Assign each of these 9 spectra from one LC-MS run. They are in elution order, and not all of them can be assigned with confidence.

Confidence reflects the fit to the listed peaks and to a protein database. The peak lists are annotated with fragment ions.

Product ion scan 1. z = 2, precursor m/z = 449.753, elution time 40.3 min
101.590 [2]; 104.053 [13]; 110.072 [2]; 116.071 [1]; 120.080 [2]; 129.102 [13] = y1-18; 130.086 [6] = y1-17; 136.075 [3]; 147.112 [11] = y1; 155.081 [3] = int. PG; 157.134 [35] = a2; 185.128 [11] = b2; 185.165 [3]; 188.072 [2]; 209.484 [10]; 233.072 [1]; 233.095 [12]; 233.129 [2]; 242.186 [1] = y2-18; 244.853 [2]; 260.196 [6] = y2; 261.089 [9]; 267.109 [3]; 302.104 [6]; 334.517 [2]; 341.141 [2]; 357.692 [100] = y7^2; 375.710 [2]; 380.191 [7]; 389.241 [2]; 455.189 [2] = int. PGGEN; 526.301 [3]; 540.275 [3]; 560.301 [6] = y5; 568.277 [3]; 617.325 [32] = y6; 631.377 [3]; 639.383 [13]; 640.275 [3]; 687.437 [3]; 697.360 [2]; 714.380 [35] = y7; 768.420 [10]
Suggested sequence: AIPGGENLK (confident)
Molecular formula: C39H67N11O13
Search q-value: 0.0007
Neutral mass: 897.491 Da
Further peaks fit a co-eluting peptide: MELHELK/2 at m/z 450.24, with b2 (261.089) | y3 (389.241) | y4 (526.301) | y5 (639.383) | b5 (640.275) | y6 (768.420)

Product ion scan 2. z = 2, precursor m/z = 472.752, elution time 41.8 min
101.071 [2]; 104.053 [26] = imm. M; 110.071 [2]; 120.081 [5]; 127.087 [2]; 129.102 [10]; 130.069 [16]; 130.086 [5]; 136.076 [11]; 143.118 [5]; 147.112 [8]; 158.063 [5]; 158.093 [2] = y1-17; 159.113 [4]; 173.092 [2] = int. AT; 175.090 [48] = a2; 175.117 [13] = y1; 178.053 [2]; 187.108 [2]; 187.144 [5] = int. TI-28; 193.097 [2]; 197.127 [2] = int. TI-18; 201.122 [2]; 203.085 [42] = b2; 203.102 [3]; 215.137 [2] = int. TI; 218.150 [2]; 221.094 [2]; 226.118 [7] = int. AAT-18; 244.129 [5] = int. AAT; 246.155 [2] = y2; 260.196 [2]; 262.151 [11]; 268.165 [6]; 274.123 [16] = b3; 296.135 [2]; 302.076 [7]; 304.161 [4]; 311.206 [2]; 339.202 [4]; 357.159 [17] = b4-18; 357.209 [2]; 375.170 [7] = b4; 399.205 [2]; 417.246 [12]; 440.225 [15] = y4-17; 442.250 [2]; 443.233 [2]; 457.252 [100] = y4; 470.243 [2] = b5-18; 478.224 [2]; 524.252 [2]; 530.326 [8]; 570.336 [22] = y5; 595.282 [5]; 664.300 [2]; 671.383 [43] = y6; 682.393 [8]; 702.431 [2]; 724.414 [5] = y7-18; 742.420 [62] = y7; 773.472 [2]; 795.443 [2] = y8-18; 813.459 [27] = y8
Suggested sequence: MAATIPNAR (confident)
Molecular formula: C39H69N13O12S
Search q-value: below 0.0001
Neutral mass: 943.489 Da

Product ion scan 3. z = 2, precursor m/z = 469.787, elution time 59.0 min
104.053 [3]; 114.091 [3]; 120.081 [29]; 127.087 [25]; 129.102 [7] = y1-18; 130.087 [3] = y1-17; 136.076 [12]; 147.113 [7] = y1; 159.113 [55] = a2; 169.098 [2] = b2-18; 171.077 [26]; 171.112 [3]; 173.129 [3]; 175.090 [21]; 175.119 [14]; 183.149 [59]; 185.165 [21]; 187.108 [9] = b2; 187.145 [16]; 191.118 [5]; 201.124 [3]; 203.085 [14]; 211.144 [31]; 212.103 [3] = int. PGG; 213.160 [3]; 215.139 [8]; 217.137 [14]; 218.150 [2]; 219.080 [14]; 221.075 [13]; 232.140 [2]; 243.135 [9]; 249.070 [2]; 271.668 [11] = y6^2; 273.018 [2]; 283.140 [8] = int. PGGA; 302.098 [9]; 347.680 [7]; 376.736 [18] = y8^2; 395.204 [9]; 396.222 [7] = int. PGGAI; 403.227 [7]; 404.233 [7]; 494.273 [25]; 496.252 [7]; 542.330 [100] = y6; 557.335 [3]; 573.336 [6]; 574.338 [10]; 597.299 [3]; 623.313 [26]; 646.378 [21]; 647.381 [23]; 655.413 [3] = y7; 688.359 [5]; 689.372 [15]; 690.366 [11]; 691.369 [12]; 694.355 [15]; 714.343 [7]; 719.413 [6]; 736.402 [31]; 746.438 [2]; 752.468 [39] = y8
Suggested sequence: SVPLPGGAIK (fairly confident)
Molecular formula: C43H75N11O12
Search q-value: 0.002
Neutral mass: 937.559 Da

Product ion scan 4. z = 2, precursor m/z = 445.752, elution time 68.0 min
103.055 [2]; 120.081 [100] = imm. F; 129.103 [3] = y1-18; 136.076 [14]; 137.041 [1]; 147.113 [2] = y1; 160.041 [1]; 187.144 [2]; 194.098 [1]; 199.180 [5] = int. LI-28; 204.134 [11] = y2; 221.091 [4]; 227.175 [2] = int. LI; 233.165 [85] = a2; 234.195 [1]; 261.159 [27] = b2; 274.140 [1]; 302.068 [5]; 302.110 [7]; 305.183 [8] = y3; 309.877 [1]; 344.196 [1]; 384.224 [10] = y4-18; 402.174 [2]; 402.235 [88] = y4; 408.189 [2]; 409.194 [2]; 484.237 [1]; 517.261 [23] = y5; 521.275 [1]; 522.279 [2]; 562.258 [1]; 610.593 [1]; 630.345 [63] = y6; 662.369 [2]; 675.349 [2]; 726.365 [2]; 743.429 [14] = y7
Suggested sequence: FLIDPTGK (confident)
Molecular formula: C42H67N9O12
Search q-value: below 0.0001
Neutral mass: 889.489 Da

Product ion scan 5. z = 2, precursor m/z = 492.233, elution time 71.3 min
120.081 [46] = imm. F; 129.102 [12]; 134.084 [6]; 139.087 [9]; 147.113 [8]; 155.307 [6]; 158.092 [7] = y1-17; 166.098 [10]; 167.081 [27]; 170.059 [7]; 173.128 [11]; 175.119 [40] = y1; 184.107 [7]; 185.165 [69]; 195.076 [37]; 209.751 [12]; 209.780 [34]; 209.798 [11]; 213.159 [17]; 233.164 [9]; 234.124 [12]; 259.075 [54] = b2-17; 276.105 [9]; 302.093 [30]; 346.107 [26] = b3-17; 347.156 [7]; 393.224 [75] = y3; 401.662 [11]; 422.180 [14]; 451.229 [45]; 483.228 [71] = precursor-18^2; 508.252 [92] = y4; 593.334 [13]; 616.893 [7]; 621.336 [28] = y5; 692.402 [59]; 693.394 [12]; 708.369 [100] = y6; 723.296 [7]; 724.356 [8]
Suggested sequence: QM[Oxidation]SLDAFR (confident)
Molecular formula: C41H66N12O14S
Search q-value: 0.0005
Neutral mass: 982.451 Da

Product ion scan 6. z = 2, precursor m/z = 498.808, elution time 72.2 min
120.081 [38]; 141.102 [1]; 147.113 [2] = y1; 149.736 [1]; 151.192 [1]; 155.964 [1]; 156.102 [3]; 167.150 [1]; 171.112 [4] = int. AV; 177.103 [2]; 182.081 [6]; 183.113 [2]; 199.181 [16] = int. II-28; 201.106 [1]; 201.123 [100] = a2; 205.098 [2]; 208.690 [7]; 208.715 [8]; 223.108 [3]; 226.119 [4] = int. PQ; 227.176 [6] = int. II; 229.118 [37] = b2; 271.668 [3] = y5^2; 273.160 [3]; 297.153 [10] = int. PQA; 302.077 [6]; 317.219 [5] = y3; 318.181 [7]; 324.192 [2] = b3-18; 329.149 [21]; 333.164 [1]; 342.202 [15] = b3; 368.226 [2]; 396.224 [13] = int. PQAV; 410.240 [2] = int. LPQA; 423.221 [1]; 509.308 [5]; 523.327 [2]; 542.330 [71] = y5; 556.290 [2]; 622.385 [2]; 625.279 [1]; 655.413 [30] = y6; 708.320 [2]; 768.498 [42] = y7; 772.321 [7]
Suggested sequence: DIILPQAVK (confident)
Molecular formula: C46H81N11O13
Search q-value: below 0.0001
Neutral mass: 995.601 Da

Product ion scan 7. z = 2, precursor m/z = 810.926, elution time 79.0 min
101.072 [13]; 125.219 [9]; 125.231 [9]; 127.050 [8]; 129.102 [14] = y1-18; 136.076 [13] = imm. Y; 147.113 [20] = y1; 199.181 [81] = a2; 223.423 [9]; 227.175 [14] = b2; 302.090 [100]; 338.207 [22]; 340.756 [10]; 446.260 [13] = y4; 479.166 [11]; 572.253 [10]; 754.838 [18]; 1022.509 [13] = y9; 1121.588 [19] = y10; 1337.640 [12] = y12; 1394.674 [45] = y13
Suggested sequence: IIGSEVDNAYLAEVK (fairly confident)
Molecular formula: C72H117N17O25
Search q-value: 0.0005
Neutral mass: 1619.837 Da

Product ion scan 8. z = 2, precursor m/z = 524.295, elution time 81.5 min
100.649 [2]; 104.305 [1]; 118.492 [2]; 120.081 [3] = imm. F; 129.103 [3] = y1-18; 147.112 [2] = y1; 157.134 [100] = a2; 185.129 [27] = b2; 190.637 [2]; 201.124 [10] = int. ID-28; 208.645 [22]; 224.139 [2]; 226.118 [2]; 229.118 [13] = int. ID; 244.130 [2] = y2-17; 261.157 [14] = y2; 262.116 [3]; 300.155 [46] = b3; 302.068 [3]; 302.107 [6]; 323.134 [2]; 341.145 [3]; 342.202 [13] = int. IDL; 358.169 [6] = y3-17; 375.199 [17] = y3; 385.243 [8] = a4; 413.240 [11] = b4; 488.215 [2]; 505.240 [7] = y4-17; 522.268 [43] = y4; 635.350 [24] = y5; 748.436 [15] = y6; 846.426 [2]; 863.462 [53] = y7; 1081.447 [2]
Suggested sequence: AIDLIFNNK (confident)
Molecular formula: C48H78N12O14
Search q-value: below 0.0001
Neutral mass: 1046.575 Da

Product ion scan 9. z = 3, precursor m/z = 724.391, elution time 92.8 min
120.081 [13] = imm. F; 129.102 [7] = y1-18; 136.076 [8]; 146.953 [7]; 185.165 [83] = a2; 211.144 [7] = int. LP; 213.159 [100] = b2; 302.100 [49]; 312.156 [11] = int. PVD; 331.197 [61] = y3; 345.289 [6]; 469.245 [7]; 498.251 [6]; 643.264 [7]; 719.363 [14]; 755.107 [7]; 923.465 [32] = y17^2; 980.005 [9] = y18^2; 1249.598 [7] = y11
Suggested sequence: LVLPVDSVVAEKFDNDVPSK (tentative)
Neutral mass: 2170.151 Da

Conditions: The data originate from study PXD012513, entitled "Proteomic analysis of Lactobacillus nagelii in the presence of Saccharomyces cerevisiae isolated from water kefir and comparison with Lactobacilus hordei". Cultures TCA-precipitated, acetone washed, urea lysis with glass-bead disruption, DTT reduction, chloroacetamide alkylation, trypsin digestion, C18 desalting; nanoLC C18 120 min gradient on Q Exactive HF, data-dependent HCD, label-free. Experimental condition: organism: Liquorilactobacillus hordei; strain: TMW 1.1822; material: whole culture cells; treatment: none (single culture); time: 10 hour; medium: water kefir medium. Protein digestion was performed with trypsin. Mass spectrometer: Q Exactive HF. Fragmentation method: HCD.